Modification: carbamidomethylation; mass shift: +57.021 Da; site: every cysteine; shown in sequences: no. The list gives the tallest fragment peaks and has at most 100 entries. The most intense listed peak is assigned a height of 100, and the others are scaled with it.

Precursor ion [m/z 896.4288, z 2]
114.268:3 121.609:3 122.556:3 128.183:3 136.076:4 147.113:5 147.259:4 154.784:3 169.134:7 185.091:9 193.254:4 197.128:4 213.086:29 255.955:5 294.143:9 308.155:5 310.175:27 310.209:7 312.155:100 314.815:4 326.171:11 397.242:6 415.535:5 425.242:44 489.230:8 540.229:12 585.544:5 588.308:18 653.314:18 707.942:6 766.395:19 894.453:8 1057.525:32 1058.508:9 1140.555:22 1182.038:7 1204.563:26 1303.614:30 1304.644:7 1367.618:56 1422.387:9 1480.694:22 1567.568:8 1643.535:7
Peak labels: 312.155 -> b3, 1367.618 -> y10, 425.242 -> b4, 1057.525 -> y8, 1303.614 -> y10-CH4SO, 213.086 -> b2, 310.175 -> y2, 1204.563 -> y9, 1480.694 -> y11, 1140.555 -> y9-CH4SO, 766.395 -> y6, 653.314 -> y5, 588.308 -> b5, 540.229 -> y4, 185.091 -> a2, 294.143 -> b3-H2O, 894.453 -> y7, 169.134 -> int PV-CO, 397.242 -> a4, 147.113 -> y1, 197.128 -> int PV, 136.076 -> imm Y
Shortlist: {"DPVLYM[Oxidation]YQLLDDYK": "secure, 99%"}
Modifications: oxidation on M6 | Elemental formula: C83H122N16O26S | Theoretical neutral mass: 1790.8437 Da | Share of listed intensity explained: 81% | Neutral mass: 1790.843 Da

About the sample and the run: Sample species: Homo sapiens. Proteolysis was carried out with trypsin. Acquired with HCD fragmentation.